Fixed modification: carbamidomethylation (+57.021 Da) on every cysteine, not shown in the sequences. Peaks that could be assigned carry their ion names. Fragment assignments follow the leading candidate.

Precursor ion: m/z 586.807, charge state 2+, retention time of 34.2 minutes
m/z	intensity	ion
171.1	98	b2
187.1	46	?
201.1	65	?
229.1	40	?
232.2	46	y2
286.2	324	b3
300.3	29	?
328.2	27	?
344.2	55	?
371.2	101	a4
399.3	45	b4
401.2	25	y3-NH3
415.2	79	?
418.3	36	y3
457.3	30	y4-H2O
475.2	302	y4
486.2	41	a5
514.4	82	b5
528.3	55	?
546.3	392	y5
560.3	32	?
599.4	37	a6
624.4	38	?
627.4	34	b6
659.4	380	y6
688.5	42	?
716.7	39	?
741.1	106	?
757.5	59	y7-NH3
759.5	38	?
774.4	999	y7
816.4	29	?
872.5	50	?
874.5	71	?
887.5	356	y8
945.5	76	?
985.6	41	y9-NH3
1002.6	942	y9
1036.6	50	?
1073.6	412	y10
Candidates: {"VADIDLAGWGR": 0.99}
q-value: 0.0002 | Neutral mass: 1171.599 Da | Residues whose order the peaks leave open: G10-R11

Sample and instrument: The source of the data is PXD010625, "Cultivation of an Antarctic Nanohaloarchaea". Experimental condition: run type: fraction series; organism: Candidatus Nanohaloarchaeum antarcticus with Halorubrum lacusprofundi (enrichment co-culture); material: cells (whole cell protein extract); extract: SDS-PAGE gel slice, in-gel trypsin digest; fraction: gel slice below 52 kDa. The digesting enzyme was trypsin. Spectra were acquired on Orbitrap Fusion Lumos. Fragment m/z values are accurate only to about 0.5.